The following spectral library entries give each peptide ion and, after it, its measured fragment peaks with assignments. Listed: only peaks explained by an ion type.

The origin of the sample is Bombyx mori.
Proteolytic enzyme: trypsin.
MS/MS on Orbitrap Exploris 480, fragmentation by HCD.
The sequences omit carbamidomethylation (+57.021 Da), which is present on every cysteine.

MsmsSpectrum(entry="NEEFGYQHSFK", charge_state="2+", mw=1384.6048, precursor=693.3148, mz_values=np.array([147.11, 216.10, 225.10, 226.08, 227.07, 241.08, 244.09, 259.10, 294.18, 355.12, 356.11, 373.14, 381.22, 433.71, 486.22, 500.27, 507.25, 518.28, 562.77, 628.33, 629.31, 646.34, 809.40, 848.41, 866.42, 995.48, 1013.49, 1124.52, 1142.54]), intensity_values=np.array([33, 79, 15, 35, 16, 7, 100, 6, 15, 6, 14, 50, 28, 7, 8, 12, 9, 43, 8, 9, 14, 16, 18, 7, 71, 8, 61, 17, 33]), label=["y1", "a2", "int. HS", "b2-H2O", "b2-NH3", "int. EE-H2O", "b2", "int. EE", "y2", "b3-H2O", "b3-NH3", "b3", "y3", "y7++", "int. GYQH", "y4-H2O", "y8++", "y4", "y9-H2O++", "y5-H2O", "y5-NH3", "y5", "y6", "y7-H2O", "y7", "y8-H2O", "y8", "y9-H2O", "y9"])
P(correct): 99%